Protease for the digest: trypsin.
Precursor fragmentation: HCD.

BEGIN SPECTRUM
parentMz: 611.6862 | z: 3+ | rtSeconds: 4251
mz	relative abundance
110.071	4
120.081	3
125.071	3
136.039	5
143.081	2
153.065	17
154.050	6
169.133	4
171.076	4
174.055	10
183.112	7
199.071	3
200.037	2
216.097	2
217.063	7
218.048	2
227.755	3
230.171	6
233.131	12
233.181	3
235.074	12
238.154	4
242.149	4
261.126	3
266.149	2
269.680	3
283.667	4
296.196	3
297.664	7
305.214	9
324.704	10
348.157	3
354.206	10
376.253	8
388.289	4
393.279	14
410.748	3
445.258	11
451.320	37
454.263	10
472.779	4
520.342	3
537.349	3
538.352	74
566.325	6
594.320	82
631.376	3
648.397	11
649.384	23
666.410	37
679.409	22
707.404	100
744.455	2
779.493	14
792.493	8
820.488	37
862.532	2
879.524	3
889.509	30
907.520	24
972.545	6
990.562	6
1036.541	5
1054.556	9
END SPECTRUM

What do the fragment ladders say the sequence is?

Precursor: m/z 611.6862; charge: 3+; neutral mass: 1832.037 Da.

y series, read from the C-terminus, beginning at water plus a proton (19.018):
y1 451.320: +432.302 = K(+304.21)
y2 538.352: +87.032 = S
y3 666.410: +128.058 = Q
y4 779.493: +113.083 = L/I
End of the y ladder to MH+: 1053.55 = an unresolved gap

Start at 1.007 (a proton) and follow the b series from the N-terminus:
b1 376.253: +375.246 = A with the terminal +304.21
b? 594.320: +218.067 = possibly A + M(+15.99), or M + S
b? 707.404: +113.084 = L/I
b? 820.488: +113.084 = L/I
b? 907.520: +87.032 = S
b? 1054.556: +147.036 = M(+15.99)

Combined: (tmtpro)-A{218.067}LLSM(ox)LQSK(tmtpro). These steps give only the mass of each gap. L stands for leucine or isoleucine, which have the same mass.

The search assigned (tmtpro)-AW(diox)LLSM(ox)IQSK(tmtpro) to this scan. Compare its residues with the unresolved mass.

218.067 = W(diox) (calculated 218.069)
The whole peptide comes to 1832.036 Da, against 1832.037 measured.

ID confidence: 90%
Assigned peaks:
ion	m/z
internal QS	216.10
internal SM(ox)-H2O	217.06
internal M(ox)I-CO	233.13
internal SM(ox)	235.07
internal IQ	242.15
internal M(ox)I	261.13
y2++	269.68
tag ion	305.21
y3-H2O++	324.70
internal LSM(ox)	348.16
b1	376.25
y1	451.32
y2-H2O	520.34
y2	538.35
a2	566.33
b2	594.32
y3-H2O	648.40
y3-NH3	649.38
y3	666.41
a3	679.41
b3	707.40
y4	779.49
a4	792.49
b4	820.49
y5-CH4SO	862.53
a5	879.52
b5-H2O	889.51
b5	907.52
b6-CH4SO	990.56
b6-H2O	1036.54
b6	1054.56